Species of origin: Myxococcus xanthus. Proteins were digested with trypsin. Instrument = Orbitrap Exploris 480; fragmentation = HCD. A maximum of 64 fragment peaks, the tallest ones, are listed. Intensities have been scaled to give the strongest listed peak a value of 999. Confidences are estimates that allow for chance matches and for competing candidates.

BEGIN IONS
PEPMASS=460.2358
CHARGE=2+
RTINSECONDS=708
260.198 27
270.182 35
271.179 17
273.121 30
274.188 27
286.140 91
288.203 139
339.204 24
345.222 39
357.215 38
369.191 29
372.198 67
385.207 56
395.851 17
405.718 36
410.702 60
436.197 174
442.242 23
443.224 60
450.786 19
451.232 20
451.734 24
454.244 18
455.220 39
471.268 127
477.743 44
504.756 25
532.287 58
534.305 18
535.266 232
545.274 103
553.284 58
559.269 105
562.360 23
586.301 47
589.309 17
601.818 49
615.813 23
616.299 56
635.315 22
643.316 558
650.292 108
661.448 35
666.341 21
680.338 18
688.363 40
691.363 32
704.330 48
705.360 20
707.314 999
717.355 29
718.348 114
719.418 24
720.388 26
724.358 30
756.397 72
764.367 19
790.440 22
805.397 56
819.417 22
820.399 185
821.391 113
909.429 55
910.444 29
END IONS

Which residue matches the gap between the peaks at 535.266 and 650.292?
Difference 115.026, in line with aspartate (D) (residue mass 115.027).

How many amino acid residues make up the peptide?
9 residues long.

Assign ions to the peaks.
[(436.197, "y4"), (535.266, "y5"), (650.292, "y6"), (707.314, "y7"), (820.399, "y8"), (410.702, "y8^2"), (270.182, "b3"), (385.207, "b4"), (372.198, "y4-64"), (471.268, "y5-64"), (643.316, "y7-64"), (756.397, "y8-64"), (357.215, "a4"), (451.232, "prec-18^2"), (286.140, "int LGD")]

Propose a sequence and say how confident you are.
1. VLGDVGM(ox)GR	secure, 99%

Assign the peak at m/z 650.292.
m/z 650.292 is assigned as y6, that is, the last 6 residues (DVGMGR), charge 1+.